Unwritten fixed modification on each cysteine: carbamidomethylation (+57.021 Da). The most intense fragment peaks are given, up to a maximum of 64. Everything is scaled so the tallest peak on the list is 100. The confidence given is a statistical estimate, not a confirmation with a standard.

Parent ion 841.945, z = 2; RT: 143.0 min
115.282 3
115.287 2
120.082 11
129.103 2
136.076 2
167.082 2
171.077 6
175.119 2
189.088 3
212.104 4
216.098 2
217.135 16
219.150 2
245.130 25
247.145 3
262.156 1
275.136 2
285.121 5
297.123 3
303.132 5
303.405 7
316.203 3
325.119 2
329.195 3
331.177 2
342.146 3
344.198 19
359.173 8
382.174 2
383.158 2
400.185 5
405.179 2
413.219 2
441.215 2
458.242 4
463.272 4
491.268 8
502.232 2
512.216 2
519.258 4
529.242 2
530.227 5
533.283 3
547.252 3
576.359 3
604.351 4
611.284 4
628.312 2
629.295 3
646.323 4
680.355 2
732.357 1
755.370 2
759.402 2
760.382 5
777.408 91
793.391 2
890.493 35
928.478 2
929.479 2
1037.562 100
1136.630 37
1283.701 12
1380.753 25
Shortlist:
* STNPFVFLPFGFGPR: 0.99
Chemical formula: C83H115N19O19
Explained intensity: 89%
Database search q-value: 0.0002
Protein's organism: Drosophila melanogaster
Stretches of unproven order: S1-T2, G11-F12, G13-P14
Peak annotations:
m/z 175.119: y1 +R
m/z 329.195: y3 +GP
m/z 533.283: y5 +GF
m/z 680.355: y6 +F
m/z 777.408: y7 +P
m/z 890.493: y8 +L
m/z 1037.562: y9 +F
m/z 1136.630: y10 +V
m/z 1283.701: y11 +F
m/z 1380.753: y12 +P
m/z 189.088: b2 +ST
m/z 303.132: b3 +N
m/z 400.185: b4 +P
m/z 547.252: b5 +F
m/z 646.323: b6 +V
m/z 793.391: b7 +F
m/z 760.382: y7-NH3
m/z 171.077: b2-H2O
m/z 285.121: b3-H2O
m/z 382.174: b4-H2O
m/z 383.158: b4-NH3
m/z 529.242: b5-H2O
m/z 530.227: b5-NH3
m/z 628.312: b6-H2O
m/z 629.295: b6-NH3
m/z 275.136: a3
m/z 519.258: a5
m/z 212.104: internal NP
m/z 216.098: internal TN
m/z 217.135: internal PF-CO
m/z 219.150: internal FV-CO
m/z 245.130: internal PF
m/z 247.145: internal FV
m/z 344.198: internal PFV
m/z 359.173: internal NPF
m/z 458.242: internal NPFV
m/z 491.268: internal PFVF
m/z 604.351: internal PFVFL
m/z 120.082: imm(F)

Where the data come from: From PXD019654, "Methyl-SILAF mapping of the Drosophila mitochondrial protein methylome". Sample: Drosophila melanogaster. The study maps mitochondrial protein methylation in Drosophila larvae using stable isotope labelling of amino acids in flies (methyl-SILAF) on holidic food. These runs appear to test whether folate species contribute methyl groups to proteins: larvae were fed heavy-labelled serine and total lysates were compared with a background run. enzyme=trypsin. Fragmented by HCD.